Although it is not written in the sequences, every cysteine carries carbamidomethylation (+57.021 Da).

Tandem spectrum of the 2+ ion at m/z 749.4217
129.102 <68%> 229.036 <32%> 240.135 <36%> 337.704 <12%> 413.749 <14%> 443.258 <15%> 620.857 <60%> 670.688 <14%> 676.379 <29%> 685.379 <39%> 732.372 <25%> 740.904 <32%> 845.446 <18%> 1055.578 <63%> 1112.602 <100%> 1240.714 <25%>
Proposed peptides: {"KEKGPILTQREAQ": "99%"}
Modified residues: none | Molecular formula: C64H112N20O21 | Precursor error: -1.5 ppm | Explained intensity: 76% | Cleavages seen: 7 of 12 | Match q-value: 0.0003 | Protein: Ankyrin-2 (ANK2, Q01484) | Position in protein: 2031-2043 | Neutral mass: 1496.829 Da | Residues the ladder does not order: P5-I6, T8-A12
Interpreted peaks: 240.135 [b(2)-H2O]; 443.258 [b(4)]; 620.857 [y(11)++]; 676.379 [b(12)++]; 685.379 [y(12)++]; 732.372 [y(6)]; 740.904 [precursor-NH3++]; 845.446 [y(7)]; 1055.578 [y(9)]; 1112.602 [y(10)]; 1240.714 [y(11)]

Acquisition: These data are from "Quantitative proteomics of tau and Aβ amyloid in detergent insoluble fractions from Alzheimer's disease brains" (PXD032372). Source organism: Homo sapiens. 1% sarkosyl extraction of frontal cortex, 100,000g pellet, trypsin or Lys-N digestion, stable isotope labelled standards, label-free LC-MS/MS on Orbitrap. Conditions of this sample: material: frontal cortex; clinical group: Alzheimer's disease. For digestion, Lys-N was used. Recorded with HCD fragmentation (instrument: Orbitrap Eclipse).